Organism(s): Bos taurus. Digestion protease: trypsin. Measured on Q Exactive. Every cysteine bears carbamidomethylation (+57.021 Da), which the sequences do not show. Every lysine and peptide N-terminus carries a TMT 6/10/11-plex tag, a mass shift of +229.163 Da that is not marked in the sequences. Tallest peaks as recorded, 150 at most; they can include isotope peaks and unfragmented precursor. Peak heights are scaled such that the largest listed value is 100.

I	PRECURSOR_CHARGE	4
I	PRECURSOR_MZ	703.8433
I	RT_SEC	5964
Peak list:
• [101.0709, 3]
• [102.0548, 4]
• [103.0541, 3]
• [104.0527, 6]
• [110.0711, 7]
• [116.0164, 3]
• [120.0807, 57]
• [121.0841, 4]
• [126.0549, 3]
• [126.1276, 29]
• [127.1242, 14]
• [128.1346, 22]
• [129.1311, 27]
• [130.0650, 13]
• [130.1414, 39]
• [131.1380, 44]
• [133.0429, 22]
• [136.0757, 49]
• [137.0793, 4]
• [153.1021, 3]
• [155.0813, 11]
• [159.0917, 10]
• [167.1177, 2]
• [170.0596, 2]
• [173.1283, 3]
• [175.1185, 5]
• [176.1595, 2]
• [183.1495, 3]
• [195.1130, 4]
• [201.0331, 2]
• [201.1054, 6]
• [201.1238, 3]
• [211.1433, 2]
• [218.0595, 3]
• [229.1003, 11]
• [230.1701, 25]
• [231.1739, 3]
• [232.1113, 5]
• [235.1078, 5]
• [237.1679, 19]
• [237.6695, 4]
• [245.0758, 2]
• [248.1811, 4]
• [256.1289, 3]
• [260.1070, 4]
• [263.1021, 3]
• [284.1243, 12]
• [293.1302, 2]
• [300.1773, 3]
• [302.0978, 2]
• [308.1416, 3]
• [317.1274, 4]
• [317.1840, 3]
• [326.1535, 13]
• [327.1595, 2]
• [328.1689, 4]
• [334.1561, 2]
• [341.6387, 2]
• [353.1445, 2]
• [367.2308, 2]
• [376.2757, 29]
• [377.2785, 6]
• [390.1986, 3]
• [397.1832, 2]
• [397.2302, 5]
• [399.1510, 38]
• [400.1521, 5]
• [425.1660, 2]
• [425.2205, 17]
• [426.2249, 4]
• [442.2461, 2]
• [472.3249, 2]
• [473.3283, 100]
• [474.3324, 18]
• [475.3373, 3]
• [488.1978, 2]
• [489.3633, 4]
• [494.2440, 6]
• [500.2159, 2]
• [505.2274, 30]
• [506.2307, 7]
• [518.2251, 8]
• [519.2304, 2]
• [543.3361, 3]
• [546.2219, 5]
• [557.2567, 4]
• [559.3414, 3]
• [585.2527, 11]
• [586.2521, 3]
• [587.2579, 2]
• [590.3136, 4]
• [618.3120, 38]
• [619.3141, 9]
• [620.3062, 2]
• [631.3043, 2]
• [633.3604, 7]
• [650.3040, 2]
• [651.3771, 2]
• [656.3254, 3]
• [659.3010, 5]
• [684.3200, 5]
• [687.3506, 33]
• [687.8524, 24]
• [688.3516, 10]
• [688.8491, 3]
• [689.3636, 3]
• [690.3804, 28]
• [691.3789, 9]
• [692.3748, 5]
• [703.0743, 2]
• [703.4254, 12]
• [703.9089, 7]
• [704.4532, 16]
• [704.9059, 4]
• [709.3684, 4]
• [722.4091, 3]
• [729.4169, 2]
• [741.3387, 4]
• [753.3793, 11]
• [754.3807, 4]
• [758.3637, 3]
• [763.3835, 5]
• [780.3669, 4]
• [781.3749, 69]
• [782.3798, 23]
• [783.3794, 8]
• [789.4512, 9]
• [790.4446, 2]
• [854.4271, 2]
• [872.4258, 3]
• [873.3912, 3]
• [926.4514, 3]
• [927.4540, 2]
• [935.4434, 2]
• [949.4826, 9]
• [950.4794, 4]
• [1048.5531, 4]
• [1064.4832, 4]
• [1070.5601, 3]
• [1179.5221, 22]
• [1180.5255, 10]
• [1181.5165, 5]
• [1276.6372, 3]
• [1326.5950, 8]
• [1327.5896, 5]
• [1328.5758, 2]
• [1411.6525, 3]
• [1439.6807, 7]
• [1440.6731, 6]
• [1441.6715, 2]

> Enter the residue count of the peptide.
It contains 20 residues.

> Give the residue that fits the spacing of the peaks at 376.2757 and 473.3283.
A gap of 97.0526 fits proline (P), residue mass 97.0528.

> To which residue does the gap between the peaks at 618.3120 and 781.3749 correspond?
Peak-to-peak difference 163.0629; matches tyrosine (Y), residue mass 163.0633.

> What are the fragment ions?
* 102.0548 = immonium E
* 104.0527 = immonium M
* 120.0807 = immonium F
* 121.0841 = immonium F isotope
* 126.1276 = reporter
* 127.1242 = reporter
* 128.1346 = reporter
* 129.1311 = reporter
* 130.1414 = reporter
* 131.1380 = reporter
* 133.0429 = immonium C(cam)
* 136.0757 = immonium Y
* 137.0793 = immonium Y isotope
* 155.0813 = internal-PG
* 167.1177 = internal-PP-CO
* 183.1495 = internal-LP-CO
* 195.1130 = internal-PP
* 201.1054 = internal-PM-CO
* 211.1433 = internal-LP
* 218.0595 = internal-GC
* 229.1003 = internal-PM
* 230.1701 = whole tag
* 231.1739 = whole tag isotope
* 232.1113 = internal-VC-CO
* 235.1078 = internal-DF-CO
* 237.1679 = y2++
* 237.6695 = y2++ isotope
* 245.0758 = internal-ED
* 260.1070 = internal-VC
* 263.1021 = internal-DF
* 284.1243 = internal-PGE
* 302.0978 = internal-GED
* 317.1274 = internal-CVG
* 317.1840 = y3++
* 326.1535 = internal-PPM
* 327.1595 = internal-PPM isotope
* 328.1689 = internal-PMV
* 376.2757 = y1
* 377.2785 = y1 isotope
* 390.1986 = b1
* 399.1510 = internal-PGED
* 400.1521 = internal-PGED isotope
* 425.2205 = internal-PPMV
* 426.2249 = internal-PPMV isotope
* 473.3283 = y2
* 474.3324 = y2 isotope
* 475.3373 = y2 2nd isotope
* 488.1978 = internal-PMVC
* 505.2274 = b2
* 506.2307 = b2 isotope
* 546.2219 = internal-PGEDF
* 585.2527 = internal-PPMVC
* 586.2521 = internal-PPMVC isotope
* 587.2579 = internal-PPMVC 2nd isotope
* 590.3136 = a3
* 618.3120 = b3
* 619.3141 = b3 isotope
* 633.3604 = y3
* 659.3010 = internal-PGEDFL
* 684.3200 = internal-PPMVCV
* 687.3506 = y10++
* 687.8524 = y10++ isotope
* 688.3516 = y10++ 2nd isotope
* 688.8491 = y10++ 3rd isotope
* 690.3804 = y4
* 691.3789 = y4 isotope
* 753.3793 = a4
* 754.3807 = a4 isotope
* 781.3749 = b4
* 782.3798 = b4 isotope
* 783.3794 = b4 2nd isotope
* 789.4512 = y5
* 935.4434 = b6
* 949.4826 = y6
* 950.4794 = y6 isotope
* 1048.5531 = y7
* 1064.4832 = b7
* 1179.5221 = b8
* 1180.5255 = b8 isotope
* 1276.6372 = y9
* 1326.5950 = b9
* 1327.5896 = b9 isotope
* 1439.6807 = b10
* 1440.6731 = b10 isotope
* 1441.6715 = b10 2nd isotope

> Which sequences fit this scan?
  CDLYPGEDFLPPMVCVGCPK (99%)

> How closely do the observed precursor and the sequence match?
Expected m/z 703.8450; deviation -2.4 ppm.

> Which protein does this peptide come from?
Kininogen-2 (KNG2, P01045), residues 247 to 266.

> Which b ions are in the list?
b1, b2, b3, b4, b6, b7, b8, b9 and b10.

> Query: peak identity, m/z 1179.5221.
m/z 1179.5221 is b8: the first 8 residues (CDLYPGED), charge 1+.